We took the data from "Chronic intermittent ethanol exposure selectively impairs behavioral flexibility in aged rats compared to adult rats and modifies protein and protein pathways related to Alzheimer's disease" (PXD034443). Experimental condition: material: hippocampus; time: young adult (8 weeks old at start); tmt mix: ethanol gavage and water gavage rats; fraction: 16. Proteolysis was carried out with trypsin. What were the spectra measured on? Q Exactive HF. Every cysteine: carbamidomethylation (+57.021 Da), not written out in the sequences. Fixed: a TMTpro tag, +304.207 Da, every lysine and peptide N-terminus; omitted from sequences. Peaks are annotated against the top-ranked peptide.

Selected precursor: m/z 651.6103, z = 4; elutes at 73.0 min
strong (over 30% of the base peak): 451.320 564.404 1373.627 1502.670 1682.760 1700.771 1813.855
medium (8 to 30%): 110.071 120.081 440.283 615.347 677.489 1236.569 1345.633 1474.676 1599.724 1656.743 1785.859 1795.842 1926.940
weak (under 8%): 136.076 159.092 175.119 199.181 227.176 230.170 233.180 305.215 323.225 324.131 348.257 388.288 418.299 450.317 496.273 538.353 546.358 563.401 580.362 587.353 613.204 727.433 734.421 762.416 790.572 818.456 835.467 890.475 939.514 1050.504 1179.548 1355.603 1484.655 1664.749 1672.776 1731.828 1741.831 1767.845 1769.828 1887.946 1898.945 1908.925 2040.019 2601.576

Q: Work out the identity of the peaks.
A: imm(H) = 110.071 | imm(F) = 120.081 | imm(Y) = 136.076 | LL-CO internal = 199.181 | LL internal = 227.176 | whole tag = 305.215 | EGH internal = 324.131 | y1+ = 451.320 | y2+ = 564.404 | a2+ = 587.353 | b2+ = 615.347 | y3+ = 677.489 | a3+ = 734.421 | b3+ = 762.416 | y4+ = 790.572 | b4+ = 890.475 | b5+ = 1050.504 | b6+ = 1179.548 | b7+ = 1236.569 | a8+ = 1345.633 | b8+ = 1373.627 | a9+ = 1474.676 | b9-H2O+ = 1484.655 | b9+ = 1502.670 | b10+ = 1599.724 | a11+ = 1672.776 | b11-H2O+ = 1682.760 | b11+ = 1700.771 | a12+ = 1785.859 | b12-H2O+ = 1795.842 | b12+ = 1813.855 | a13+ = 1898.945 | b13-H2O+ = 1908.925 | b13+ = 1926.940 | b14+ = 2040.019

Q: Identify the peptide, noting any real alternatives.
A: FYFQCEGHEPTLLLIK
Confidence in the match: firm
Also possible: -

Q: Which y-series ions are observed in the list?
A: y1, y2, y3 and y4.

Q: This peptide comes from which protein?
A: TBC1 domain family member 24 (Tbc1d24, A0A0G2K5B0), residues 382 to 397.

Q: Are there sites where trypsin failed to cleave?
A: Count: 0.